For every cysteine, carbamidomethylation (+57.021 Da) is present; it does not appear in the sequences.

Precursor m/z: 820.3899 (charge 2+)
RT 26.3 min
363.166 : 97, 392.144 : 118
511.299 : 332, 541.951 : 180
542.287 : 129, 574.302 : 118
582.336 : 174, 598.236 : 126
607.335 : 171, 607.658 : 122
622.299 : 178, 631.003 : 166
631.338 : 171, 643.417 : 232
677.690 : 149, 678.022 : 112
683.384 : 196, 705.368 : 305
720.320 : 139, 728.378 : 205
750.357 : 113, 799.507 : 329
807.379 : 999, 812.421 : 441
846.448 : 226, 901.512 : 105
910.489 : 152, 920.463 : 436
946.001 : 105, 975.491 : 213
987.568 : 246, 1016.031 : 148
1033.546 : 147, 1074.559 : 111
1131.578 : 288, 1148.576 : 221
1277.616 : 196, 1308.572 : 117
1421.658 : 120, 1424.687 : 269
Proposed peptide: SQFEDLIGQSTQMR (confidence 0.99)
Theoretical neutral mass: 1638.7672 Da
Intensity explained: 35%
Backbone bonds with an ion: 8 of 13
Source protein: DNA-binding reponse regulator HsfA (hsfA, Q1D1F9)
Position in protein: 143-156
Measured neutral mass: 1638.765 Da
Ion assignments:
363.166 : 97 "b3", 392.144 : 118 "int(FED)"
511.299 : 332 "unknown", 541.951 : 180 "unknown"
542.287 : 129 "unknown", 574.302 : 118 "unknown"
582.336 : 174 "unknown", 598.236 : 126 "unknown"
607.335 : 171 "unknown", 607.658 : 122 "unknown"
622.299 : 178 "y5", 631.003 : 166 "unknown"
631.338 : 171 "unknown", 643.417 : 232 "unknown"
677.690 : 149 "unknown", 678.022 : 112 "unknown"
683.384 : 196 "unknown", 705.368 : 305 "unknown"
720.320 : 139 "b6", 728.378 : 205 "unknown"
750.357 : 113 "y6", 799.507 : 329 "unknown"
807.379 : 999 "y7", 812.421 : 441 "unknown"
846.448 : 226 "unknown", 901.512 : 105 "unknown"
910.489 : 152 "unknown", 920.463 : 436 "y8"
946.001 : 105 "unknown", 975.491 : 213 "unknown"
987.568 : 246 "unknown", 1016.031 : 148 "unknown"
1033.546 : 147 "y9", 1074.559 : 111 "unknown"
1131.578 : 288 "unknown", 1148.576 : 221 "y10"
1277.616 : 196 "y11", 1308.572 : 117 "unknown"
1421.658 : 120 "unknown", 1424.687 : 269 "y12"
Another precursor seems to contribute: RGQGPETTIVHHAAPAPVAASVGVEYTAPAAPR, charge 4, m/z 820.43; its peaks: y5 511.299, y6 582.336, y7 683.384, y8 846.448, y9 975.491, y10 1074.559, y11 1131.578

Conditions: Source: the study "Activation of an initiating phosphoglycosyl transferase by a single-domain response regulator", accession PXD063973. The sample derives from Myxococcus xanthus DK 1622. Peptides were generated by digestion with trypsin. Fragment spectra were generated by HCD and measured on Orbitrap Exploris 480.